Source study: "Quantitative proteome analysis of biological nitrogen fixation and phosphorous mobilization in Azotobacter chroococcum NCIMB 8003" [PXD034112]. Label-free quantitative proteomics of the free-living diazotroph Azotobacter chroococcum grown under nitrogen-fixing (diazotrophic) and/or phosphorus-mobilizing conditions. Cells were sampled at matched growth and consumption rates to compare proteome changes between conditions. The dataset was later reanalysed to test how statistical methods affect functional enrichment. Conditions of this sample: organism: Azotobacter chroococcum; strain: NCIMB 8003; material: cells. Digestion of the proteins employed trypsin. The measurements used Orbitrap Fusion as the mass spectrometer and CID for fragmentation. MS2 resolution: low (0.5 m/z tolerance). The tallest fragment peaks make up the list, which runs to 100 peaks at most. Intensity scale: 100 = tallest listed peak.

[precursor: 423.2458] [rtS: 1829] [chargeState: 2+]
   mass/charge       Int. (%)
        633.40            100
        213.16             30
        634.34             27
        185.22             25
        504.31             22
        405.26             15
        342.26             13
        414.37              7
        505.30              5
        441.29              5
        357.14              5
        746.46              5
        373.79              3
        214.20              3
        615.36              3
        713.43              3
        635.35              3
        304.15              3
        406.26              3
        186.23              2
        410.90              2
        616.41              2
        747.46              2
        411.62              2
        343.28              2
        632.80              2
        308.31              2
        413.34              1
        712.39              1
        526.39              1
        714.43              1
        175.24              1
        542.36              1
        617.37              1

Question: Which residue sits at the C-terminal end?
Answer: Residue: arginine (R).

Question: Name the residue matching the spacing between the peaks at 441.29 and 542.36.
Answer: The gap amounts to 101.07; the matching residue is threonine (T) at residue mass 101.05.

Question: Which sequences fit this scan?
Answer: VLEVTER - very high

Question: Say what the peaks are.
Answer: a2 185.22 | b2 213.16 | y2 304.15 | b3 342.26 | y6++ 373.79 | y3 405.26 | y3 isotope 406.26 | precursor-H2O++ 414.37 | b4 441.29 | y4 504.31 | y4 isotope 505.30 | b5 542.36 | y5-H2O 615.36 | y5 633.40 | y5 isotope 634.34 | y6 746.46 | y6 isotope 747.46

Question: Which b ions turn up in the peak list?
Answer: b2, b3, b4 and b5.

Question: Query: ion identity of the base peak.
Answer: m/z 633.40: y5, the last 5 residues (EVTER), charge 1+.

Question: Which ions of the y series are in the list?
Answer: y2, y3, y4, y5 and y6.

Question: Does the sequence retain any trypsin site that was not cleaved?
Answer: Missed cleavages: none.